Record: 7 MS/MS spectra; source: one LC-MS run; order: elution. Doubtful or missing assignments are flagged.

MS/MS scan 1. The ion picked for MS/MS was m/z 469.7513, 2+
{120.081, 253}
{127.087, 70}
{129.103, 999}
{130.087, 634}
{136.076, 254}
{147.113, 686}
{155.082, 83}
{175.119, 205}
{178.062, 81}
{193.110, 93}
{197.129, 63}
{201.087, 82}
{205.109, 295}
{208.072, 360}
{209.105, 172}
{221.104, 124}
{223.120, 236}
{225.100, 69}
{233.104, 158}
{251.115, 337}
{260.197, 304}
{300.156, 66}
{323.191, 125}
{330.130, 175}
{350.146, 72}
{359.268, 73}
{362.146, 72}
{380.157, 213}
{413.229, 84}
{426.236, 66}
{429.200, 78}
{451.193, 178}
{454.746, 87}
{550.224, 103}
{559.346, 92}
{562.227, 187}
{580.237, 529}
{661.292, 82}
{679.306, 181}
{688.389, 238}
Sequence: [Delta:H(2)C(2)]-SHEAEVLK
How sure: probable
Peak annotations: 129.103 -> y1-H2O; 130.087 -> y1-NH3; 147.113 -> y1; 201.087 -> internal-EA; 223.120 -> a2; 233.104 -> b2-H2O; 251.115 -> b2; 260.197 -> y2; 300.156 -> internal-AEV; 330.130 -> internal-EAE; 359.268 -> y3; 362.146 -> b3-H2O; 380.157 -> b3; 413.229 -> y7(2+); 429.200 -> internal-EAEV; 451.193 -> b4; 559.346 -> y5; 562.227 -> b5-H2O; 580.237 -> b5; 661.292 -> b6-H2O; 679.306 -> b6; 688.389 -> y6

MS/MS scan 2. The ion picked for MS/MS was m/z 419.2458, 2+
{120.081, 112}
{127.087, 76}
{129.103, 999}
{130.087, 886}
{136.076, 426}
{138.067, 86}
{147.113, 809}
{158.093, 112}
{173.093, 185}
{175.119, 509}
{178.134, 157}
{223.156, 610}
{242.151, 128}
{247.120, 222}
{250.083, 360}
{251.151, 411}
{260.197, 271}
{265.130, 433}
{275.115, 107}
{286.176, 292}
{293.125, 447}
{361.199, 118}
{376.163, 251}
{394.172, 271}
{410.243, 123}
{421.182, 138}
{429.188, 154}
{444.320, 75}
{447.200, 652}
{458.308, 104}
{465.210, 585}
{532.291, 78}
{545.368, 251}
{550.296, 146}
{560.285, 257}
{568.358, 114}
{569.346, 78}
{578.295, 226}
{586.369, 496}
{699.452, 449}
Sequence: [Delta:H(2)C(2)]-EHTALLK
How sure: possible
Peak annotations: 129.103 -> y1-H2O; 130.087 -> y1-NH3; 147.113 -> y1; 173.093 -> internal-TA; 260.197 -> y2; 265.130 -> a2; 275.115 -> b2-H2O; 286.176 -> internal-TAL; 293.125 -> b2; 376.163 -> b3-H2O; 394.172 -> b3; 410.243 -> precursor-H2O(2+); 444.320 -> y4; 447.200 -> b4-H2O; 465.210 -> b4; 545.368 -> y5; 550.296 -> a5; 560.285 -> b5-H2O; 578.295 -> b5

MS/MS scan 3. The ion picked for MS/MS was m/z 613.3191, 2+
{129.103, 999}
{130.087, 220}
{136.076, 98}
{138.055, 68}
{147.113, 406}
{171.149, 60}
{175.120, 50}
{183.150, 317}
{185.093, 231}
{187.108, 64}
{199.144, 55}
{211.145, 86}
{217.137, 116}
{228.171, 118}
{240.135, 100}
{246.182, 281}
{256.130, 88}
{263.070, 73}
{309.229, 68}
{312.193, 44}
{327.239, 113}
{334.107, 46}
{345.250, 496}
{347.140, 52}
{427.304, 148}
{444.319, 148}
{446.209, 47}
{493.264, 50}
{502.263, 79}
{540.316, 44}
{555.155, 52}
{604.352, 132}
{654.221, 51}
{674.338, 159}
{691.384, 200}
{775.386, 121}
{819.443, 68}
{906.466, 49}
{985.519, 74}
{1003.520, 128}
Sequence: KVVGC[Trioxidation]SC[Carbamidomethyl]VVVK
How sure: probable
Peak annotations: 129.103 -> y1-H2O; 130.087 -> y1-NH3; 147.113 -> y1; 211.145 -> b2-NH3; 228.171 -> b2; 246.182 -> y2; 309.229 -> b3-H2O; 327.239 -> b3; 345.250 -> y3; 347.140 -> internal-SC[Carbamidomethyl]V; 444.319 -> y4; 446.209 -> internal-SC[Carbamidomethyl]VV; 604.352 -> y5; 691.384 -> y6

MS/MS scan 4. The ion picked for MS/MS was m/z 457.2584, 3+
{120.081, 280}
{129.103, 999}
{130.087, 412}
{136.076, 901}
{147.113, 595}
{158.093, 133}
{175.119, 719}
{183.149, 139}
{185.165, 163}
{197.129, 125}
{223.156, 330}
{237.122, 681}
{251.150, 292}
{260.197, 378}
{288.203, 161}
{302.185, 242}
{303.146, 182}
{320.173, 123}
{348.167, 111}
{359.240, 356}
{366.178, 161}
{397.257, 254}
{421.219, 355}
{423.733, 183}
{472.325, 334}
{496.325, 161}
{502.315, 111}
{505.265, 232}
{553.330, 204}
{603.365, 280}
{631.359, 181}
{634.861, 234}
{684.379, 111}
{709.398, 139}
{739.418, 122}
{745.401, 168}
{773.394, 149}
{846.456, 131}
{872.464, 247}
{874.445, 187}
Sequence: unassigned

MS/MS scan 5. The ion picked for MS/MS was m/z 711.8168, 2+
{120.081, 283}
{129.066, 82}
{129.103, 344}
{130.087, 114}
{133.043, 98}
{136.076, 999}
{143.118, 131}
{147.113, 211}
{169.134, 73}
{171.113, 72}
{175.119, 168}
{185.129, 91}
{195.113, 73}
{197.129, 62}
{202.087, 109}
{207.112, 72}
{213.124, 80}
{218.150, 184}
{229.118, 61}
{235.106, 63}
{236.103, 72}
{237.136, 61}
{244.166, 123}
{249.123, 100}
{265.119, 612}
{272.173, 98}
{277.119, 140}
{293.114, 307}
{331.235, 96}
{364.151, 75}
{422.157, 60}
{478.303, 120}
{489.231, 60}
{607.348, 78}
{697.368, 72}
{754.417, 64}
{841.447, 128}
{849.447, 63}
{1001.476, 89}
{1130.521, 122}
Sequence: YEELFSYSC[Carbamidomethyl]PK
How sure: likely
Peak annotations: 120.081 -> immonium F; 129.103 -> y1-H2O; 130.087 -> y1-NH3; 133.043 -> immonium C(cam); 136.076 -> immonium Y; 147.113 -> y1; 207.112 -> internal-FS-CO; 235.106 -> internal-FS; 244.166 -> y2; 265.119 -> a2; 293.114 -> b2; 422.157 -> b3; 1001.476 -> y8; 1130.521 -> y9

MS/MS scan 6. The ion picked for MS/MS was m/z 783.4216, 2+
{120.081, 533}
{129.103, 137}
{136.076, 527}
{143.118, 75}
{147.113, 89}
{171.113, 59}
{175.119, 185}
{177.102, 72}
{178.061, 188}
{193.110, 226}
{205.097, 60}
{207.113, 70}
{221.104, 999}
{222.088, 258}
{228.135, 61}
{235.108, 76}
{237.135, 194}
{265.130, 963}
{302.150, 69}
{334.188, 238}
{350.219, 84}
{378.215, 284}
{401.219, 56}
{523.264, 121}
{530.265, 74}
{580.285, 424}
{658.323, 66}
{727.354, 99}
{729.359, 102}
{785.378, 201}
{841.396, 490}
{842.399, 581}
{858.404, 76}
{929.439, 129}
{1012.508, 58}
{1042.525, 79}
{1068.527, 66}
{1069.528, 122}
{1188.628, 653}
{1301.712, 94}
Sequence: [Delta:H(2)C(2)]-THLPGFVEQAEALK
How sure: unlikely
Peak annotations: 120.081 -> immonium F; 129.103 -> y1-H2O; 147.113 -> y1; 237.135 -> a2; 265.130 -> b2; 302.150 -> internal-PGF; 350.219 -> a3; 378.215 -> b3; 401.219 -> internal-PGFV; 530.265 -> internal-PGFVE; 658.323 -> internal-PGFVEQ; 1188.628 -> y11; 1301.712 -> y12

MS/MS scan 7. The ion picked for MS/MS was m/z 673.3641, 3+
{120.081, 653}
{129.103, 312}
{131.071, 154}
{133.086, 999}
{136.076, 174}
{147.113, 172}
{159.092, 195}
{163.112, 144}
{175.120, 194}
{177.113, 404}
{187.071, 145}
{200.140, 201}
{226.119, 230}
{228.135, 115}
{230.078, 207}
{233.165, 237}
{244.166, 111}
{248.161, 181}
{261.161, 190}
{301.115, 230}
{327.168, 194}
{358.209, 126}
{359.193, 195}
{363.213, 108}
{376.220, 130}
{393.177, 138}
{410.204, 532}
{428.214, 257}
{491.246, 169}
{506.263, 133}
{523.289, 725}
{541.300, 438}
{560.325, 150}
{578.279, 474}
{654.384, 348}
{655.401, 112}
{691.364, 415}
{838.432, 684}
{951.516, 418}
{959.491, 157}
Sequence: [Delta:H(2)C(2)]-QATTIIADNIIFLSDQTK
How sure: probable
Peak annotations: 120.081 -> immonium F; 129.103 -> y1-H2O; 147.113 -> y1; 187.071 -> internal-AD; 200.140 -> internal-NI-CO; 226.119 -> b2; 228.135 -> internal-NI; 230.078 -> internal-DN; 233.165 -> internal-IF-CO; 248.161 -> y2; 261.161 -> internal-IF; 301.115 -> internal-ADN; 327.168 -> b3; 358.209 -> y3-H2O; 359.193 -> y3-NH3; 376.220 -> y3; 410.204 -> b4-H2O; 428.214 -> b4; 491.246 -> y4; 523.289 -> b5-H2O; 541.300 -> b5; 578.279 -> y5; 654.384 -> b6; 691.364 -> y6; 838.432 -> y7; 951.516 -> y8

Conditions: The sample material stems from Homo sapiens. The study sought proteins binding plasminogen activator inhibitor-1 (PAI-1, SERPINE1) in human pancreatic ductal adenocarcinoma cells. Flag-tagged PAI-1 was immunoprecipitated from Panc-1 cells, separated by gel with silver staining, and analysed by LC-MS/MS; EGFR emerged as a candidate binding partner. Conditions of this sample: strain: Panc-1; material: pancreatic ductal adenocarcinoma cells; treatment: pull-down with bait Flag-PAI-1; extract: anti-Flag immunoprecipitate. The sample was digested using trypsin. For these measurements the instrument was Q Exactive Plus and fragmentation was done by HCD.